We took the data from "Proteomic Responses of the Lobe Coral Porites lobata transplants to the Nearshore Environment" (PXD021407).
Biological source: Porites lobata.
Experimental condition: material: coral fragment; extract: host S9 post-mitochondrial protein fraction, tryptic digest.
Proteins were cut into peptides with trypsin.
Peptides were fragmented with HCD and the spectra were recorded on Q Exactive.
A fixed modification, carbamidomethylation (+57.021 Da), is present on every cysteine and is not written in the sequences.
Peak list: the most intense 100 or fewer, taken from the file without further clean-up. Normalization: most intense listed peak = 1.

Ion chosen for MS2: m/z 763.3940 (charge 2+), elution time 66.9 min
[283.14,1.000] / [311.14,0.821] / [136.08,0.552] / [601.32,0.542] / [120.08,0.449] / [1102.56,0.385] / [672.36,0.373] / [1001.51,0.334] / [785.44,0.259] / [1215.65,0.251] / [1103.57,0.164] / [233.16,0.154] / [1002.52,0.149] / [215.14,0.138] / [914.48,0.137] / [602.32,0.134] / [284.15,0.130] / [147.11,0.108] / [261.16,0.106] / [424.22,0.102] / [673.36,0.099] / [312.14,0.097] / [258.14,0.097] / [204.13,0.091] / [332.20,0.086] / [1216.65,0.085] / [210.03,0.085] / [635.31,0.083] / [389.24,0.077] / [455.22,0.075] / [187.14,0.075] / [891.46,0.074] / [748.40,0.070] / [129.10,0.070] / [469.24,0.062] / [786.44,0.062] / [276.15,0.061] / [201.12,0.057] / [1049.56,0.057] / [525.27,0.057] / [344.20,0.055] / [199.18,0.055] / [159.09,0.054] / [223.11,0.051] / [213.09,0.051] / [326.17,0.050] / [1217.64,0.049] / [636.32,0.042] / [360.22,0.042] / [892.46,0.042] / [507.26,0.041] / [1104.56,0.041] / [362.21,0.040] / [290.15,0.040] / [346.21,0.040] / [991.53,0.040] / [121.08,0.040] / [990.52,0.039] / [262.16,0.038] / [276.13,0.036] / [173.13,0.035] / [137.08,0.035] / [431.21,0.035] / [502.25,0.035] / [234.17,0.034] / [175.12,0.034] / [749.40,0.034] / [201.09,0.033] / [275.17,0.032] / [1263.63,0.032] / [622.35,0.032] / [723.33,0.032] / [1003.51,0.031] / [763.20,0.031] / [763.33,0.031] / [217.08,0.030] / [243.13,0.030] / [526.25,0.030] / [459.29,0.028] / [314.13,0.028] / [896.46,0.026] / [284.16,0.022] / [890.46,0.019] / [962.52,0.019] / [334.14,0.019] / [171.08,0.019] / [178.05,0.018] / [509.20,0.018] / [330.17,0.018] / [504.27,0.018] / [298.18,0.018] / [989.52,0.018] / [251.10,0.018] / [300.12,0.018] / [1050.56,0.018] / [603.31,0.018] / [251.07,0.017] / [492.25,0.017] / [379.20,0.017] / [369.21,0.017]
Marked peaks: {"120.08": "imm F", "121.08": "imm F isotope", "129.10": "y(1)-H2O", "136.08": "imm Y", "137.08": "imm Y isotope", "147.11": "y(1)", "187.14": "internal LT-CO", "213.09": "internal PD", "215.14": "internal LT", "217.08": "internal SE", "233.16": "internal FL-CO", "234.17": "internal FL-CO isotope", "243.13": "internal EI", "258.14": "y(2)-H2O", "261.16": "internal FL", "262.16": "internal FL isotope", "276.15": "y(2)", "283.14": "a(2)", "284.15": "a(2) isotope", "311.14": "b(2)", "312.14": "b(2) isotope", "326.17": "internal PDI", "330.17": "internal SEI", "344.20": "internal FLT-H2O", "362.21": "internal FLT", "389.24": "y(3)", "424.22": "b(3)", "431.21": "internal LTSE", "455.22": "internal PDIE", "492.25": "y(9)-H2O++", "504.27": "y(4)", "507.26": "b(4)-H2O", "525.27": "b(4)", "601.32": "y(5)", "602.32": "y(5) isotope", "672.36": "y(6)", "673.36": "y(6) isotope", "723.33": "b(6)-H2O", "785.44": "y(7)", "786.44": "y(7) isotope", "896.46": "y(8)-H2O", "914.48": "y(8)", "1001.51": "y(9)", "1002.52": "y(9) isotope", "1003.51": "y(9) 2nd isotope", "1102.56": "y(10)", "1103.57": "y(10) isotope", "1104.56": "y(10) 2nd isotope", "1215.65": "y(11)", "1216.65": "y(11) isotope", "1217.64": "y(11) 2nd isotope"}
Top candidate: YFLTSEIAPDIEK
ID confidence: firm, 99%
Close rivals: none
Calculated mass: 1524.7712 Da | Mass error: +1.5 ppm | Share of listed intensity explained: 81% | Residues whose order the peaks leave open: Y1-F2